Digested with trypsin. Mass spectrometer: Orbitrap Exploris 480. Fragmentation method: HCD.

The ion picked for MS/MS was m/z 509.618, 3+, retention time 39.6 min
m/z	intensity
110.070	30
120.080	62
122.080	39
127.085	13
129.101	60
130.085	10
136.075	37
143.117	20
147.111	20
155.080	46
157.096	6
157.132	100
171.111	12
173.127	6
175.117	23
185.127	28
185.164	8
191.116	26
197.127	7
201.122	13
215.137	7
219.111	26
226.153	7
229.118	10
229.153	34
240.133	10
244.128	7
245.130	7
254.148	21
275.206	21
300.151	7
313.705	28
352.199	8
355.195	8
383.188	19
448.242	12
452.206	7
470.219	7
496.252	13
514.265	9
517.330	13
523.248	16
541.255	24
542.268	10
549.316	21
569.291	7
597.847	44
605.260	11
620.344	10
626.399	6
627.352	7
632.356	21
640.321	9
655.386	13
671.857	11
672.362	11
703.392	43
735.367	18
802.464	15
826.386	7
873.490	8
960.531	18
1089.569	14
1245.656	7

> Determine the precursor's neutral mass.
1525.832 Da, which is the difference m/z − 1.00728 multiplied by 3.

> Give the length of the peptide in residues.
It contains 15 residues.

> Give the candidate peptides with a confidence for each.
ALPGVESAVADLEKK 0.99

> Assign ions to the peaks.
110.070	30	unassigned
120.080	62	unassigned
122.080	39	unassigned
127.085	13	unassigned
129.101	60	y_1-H2O
130.085	10	y_1-NH3
136.075	37	unassigned
143.117	20	unassigned
147.111	20	y_1
155.080	46	unassigned
157.096	6	unassigned
157.132	100	a_2
171.111	12	unassigned
173.127	6	unassigned
175.117	23	unassigned
185.127	28	b_2
185.164	8	unassigned
191.116	26	unassigned
197.127	7	unassigned
201.122	13	unassigned
215.137	7	unassigned
219.111	26	unassigned
226.153	7	unassigned
229.118	10	unassigned
229.153	34	unassigned
240.133	10	unassigned
244.128	7	unassigned
245.130	7	unassigned
254.148	21	internal PGV
275.206	21	y_2
300.151	7	internal ADL
313.705	28	unassigned
352.199	8	y_6++
355.195	8	unassigned
383.188	19	internal PGVE
448.242	12	y_13+++
452.206	7	unassigned
470.219	7	internal PGVES
496.252	13	unassigned
514.265	9	unassigned
517.330	13	y_4
523.248	16	unassigned
541.255	24	internal PGVESA
542.268	10	unassigned
549.316	21	unassigned
569.291	7	unassigned
597.847	44	unassigned
605.260	11	unassigned
620.344	10	unassigned
626.399	6	unassigned
627.352	7	unassigned
632.356	21	y_5
640.321	9	unassigned
655.386	13	unassigned
671.857	11	y_13++
672.362	11	y_13++ isotope
703.392	43	y_6
735.367	18	unassigned
802.464	15	y_7
826.386	7	unassigned
873.490	8	y_8
960.531	18	y_9
1089.569	14	y_10
1245.656	7	y_12